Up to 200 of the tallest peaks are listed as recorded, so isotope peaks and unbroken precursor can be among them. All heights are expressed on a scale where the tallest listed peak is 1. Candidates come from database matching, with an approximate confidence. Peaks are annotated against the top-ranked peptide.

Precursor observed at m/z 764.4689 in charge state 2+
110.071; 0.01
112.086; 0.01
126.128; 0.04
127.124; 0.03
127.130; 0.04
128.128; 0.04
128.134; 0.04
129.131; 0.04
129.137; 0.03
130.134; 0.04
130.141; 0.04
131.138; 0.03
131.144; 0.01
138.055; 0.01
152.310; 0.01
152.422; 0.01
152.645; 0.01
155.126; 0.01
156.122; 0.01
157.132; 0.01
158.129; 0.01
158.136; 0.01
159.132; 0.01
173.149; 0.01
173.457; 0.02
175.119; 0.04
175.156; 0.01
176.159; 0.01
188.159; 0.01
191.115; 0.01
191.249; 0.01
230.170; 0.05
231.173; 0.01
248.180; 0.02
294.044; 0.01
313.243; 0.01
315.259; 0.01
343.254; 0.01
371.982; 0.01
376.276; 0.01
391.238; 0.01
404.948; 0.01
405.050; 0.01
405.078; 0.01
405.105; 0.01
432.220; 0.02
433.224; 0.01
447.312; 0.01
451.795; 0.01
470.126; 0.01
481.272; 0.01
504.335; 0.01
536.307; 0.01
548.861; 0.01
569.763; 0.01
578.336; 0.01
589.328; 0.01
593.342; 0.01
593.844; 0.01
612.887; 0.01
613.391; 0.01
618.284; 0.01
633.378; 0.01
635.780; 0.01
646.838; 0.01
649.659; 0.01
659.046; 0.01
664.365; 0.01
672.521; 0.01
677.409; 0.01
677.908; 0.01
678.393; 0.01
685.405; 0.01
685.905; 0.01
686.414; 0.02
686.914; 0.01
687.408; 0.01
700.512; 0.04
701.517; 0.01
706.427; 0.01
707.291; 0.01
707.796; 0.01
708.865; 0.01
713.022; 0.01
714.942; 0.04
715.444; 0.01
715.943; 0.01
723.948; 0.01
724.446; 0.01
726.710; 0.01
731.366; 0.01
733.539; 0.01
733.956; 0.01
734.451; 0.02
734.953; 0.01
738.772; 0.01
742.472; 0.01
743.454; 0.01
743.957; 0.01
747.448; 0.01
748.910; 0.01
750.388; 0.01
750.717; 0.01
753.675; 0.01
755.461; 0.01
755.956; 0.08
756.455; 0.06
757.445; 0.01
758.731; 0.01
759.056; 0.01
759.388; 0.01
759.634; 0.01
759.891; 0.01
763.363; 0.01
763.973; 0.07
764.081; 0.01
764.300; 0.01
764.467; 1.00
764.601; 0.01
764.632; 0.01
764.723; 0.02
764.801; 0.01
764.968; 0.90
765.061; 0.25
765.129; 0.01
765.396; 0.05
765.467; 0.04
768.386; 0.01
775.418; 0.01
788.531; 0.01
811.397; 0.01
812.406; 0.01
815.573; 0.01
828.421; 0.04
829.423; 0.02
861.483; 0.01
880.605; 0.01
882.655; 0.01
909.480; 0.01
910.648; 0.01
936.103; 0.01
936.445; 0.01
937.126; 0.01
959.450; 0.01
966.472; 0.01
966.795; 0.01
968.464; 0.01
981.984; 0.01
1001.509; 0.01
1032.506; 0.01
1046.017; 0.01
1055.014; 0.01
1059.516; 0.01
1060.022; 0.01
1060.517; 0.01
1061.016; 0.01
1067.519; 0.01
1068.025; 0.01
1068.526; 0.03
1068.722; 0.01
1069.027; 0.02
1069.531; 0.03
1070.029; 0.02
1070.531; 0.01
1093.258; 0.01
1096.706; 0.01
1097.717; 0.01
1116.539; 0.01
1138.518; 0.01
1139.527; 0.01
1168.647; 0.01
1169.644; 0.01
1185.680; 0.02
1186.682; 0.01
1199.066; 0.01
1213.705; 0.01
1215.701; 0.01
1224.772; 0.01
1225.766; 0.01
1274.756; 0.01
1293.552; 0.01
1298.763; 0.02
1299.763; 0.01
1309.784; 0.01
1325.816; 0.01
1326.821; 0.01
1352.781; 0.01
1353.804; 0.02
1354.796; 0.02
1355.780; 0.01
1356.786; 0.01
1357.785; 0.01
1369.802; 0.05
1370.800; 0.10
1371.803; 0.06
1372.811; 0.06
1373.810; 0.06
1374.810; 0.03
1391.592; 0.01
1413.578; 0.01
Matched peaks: 175.12 -> y1 | 432.22 -> y3 | 618.28 -> y5 | 731.37 -> y6 | 828.42 -> y7 | 1185.68 -> y8 | 593.34 -> y8^2+ | 343.25 -> b1 | 700.51 -> b2 | 910.65 -> b4 | 1096.71 -> b6 | 548.86 -> b6^2+ | 1224.77 -> b7 | 612.89 -> b7^2+ | 1353.80 -> b8 | 677.41 -> b8^2+ | 811.40 -> y7-17 | 1168.65 -> y8-17 | 447.31 -> b4-17^2+ | 315.26 -> a1 | 672.52 -> a2 | 882.66 -> a4 | 1068.72 -> a6 | 1325.82 -> a8 | 755.46 -> prec-18^2+ | 755.96 -> prec-17^2+ | 764.47 -> prec^2+ | 112.09 -> imm(R-17) | 230.17 -> whole tag | 126.13 -> tag reporter | 127.12 -> tag reporter | 127.13 -> tag reporter | 128.13 -> tag reporter | 128.13 -> tag reporter | 129.13 -> tag reporter | 129.14 -> tag reporter | 130.13 -> tag reporter | 130.14 -> tag reporter | 131.14 -> tag reporter | 131.14 -> tag reporter | 231.17 -> whole tag isotope | 433.22 -> y3 isotope | 593.84 -> y8^2+ isotope | 613.39 -> b7^2+ isotope | 677.91 -> b8^2+ isotope | 701.52 -> b2 isotope | 756.46 -> prec-17^2+ isotope | 812.41 -> y7-17 isotope | 829.42 -> y7 isotope | 1097.72 -> b6 isotope | 1169.64 -> y8-17 isotope | 1186.68 -> y8 isotope | 1225.77 -> b7 isotope | 1326.82 -> a8 isotope | 1354.80 -> b8 isotope
Sequences that fit:
#1 [+229.1629]-LK[+229.1629]PLGEQER, probability 0.99
Modified residues: a TMT 6/10/11-plex tag on the N-terminus and a TMT 6/10/11-plex tag on K2
Molecular formula: C62[13C]8H120N16[15N]2O19
Mass error: +3.0 ppm
Intensity explained: 44%
Bonds covered: 7 of 8
Protein match: Thimet oligopeptidase (THOP1, P52888)
Species: Homo sapiens

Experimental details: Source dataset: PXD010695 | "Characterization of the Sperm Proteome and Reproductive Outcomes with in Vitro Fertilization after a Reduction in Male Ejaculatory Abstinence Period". The sample derives from Homo sapiens. Sample details: material: sperm from semen; clinical group: normal. For digestion, trypsin was used. Spectra were acquired by HCD fragmentation; the instrument was Orbitrap Fusion.